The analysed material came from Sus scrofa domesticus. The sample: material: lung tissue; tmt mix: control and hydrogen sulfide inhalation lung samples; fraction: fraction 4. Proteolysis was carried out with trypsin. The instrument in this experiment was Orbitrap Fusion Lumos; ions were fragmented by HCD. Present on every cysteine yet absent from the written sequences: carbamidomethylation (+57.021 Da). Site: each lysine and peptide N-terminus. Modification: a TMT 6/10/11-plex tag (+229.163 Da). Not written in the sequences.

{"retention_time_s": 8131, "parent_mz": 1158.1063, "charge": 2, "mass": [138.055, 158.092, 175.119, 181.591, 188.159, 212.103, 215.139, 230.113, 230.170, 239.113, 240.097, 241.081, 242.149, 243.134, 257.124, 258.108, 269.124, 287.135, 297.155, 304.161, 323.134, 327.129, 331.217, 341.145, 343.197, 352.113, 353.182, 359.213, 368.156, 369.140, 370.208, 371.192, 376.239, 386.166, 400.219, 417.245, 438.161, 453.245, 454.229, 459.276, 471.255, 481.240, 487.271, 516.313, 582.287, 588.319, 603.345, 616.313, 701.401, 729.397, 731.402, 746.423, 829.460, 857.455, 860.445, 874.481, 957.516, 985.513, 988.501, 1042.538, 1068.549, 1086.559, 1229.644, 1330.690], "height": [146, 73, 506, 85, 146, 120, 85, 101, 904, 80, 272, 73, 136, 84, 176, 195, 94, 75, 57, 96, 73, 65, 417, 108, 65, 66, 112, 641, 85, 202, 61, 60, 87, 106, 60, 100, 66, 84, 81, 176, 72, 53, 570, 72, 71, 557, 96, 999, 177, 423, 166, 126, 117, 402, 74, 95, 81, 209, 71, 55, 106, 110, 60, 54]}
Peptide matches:
- EQELQQTLQQEQSVLER (0.99)
Theoretical neutral mass: 2314.1968 Da | Precursor error: +0.6 ppm | Cleavages seen: 15 of 16 | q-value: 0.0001 | Precursor neutral mass: 2314.198 Da | Residues whose order the peaks leave open: L8-Q9
Explained peaks:
616.313 → b3
230.170 → cleaved tag
359.213 → b1
487.271 → b2
588.319 → a3
175.119 → y1
729.397 → b4
331.217 → a1
857.455 → b5
240.097 → internal QE-H2O
985.513 → b6
258.108 → internal QE
701.401 → a4
459.276 → a2
257.124 → internal QQ
731.402 → y6
242.149 → internal LQ
212.103 → internal QT-H2O
829.460 → a5
353.182 → internal QEL-H2O
1086.559 → b7
386.166 → internal QQE
1068.549 → b7-H2O
230.113 → internal QT
417.245 → y3
603.345 → y5
304.161 → y2
368.156 → internal QQE-H2O
215.139 → internal TL
243.134 → internal EL
957.516 → a6
287.135 → y2-NH3
860.445 → y7
158.092 → y1-NH3
516.313 → y4
471.255 → internal LQQT
988.501 → y8
343.197 → internal QTL
370.208 → internal LQQ
400.219 → y3-NH3
1229.644 → y10
371.192 → internal QEL
1330.690 → y11